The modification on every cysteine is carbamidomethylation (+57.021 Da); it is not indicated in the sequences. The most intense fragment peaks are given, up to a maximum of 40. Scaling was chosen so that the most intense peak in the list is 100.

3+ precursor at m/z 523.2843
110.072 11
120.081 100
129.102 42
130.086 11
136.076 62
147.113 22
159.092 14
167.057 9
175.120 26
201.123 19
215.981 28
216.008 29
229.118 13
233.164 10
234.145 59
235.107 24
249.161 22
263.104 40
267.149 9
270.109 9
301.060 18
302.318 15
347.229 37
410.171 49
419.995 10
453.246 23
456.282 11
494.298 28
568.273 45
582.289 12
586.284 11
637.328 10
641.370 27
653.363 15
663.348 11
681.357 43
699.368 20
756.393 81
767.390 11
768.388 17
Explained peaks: y1 +K (147.11), y2 +S (234.15), y3 +I (347.23), y4 +F (494.30), y5 +F (641.37), y6 +D (756.39), b5 (586.28), b6 +L (699.37), y1-H2O (129.10), y1-NH3 (130.09), b4-H2O (453.25), b5-H2O (568.27), b6-H2O (681.36), IS internal (201.12), DL internal (229.12), DF-CO internal (235.11), DF internal (263.10), DFF internal (410.17), KVDL internal (456.28), imm(F) (120.08)
Peptide candidates: {"ENKVDLIDFFISK": 0.99}
Mass error: +1.1 ppm
Bond coverage: 8 of 12
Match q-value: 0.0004
Residues the ladder does not order: E1-D5

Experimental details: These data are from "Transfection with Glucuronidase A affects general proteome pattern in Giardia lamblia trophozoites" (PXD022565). The sample comes from Giardia duodenalis assemblage B. The sample: strain: WBC6; material: trophozoites; genotype: wild type (untransfected); medium: modified TYI-S-33. The enzyme used for digestion was trypsin. Measured on Q Exactive HF (HCD).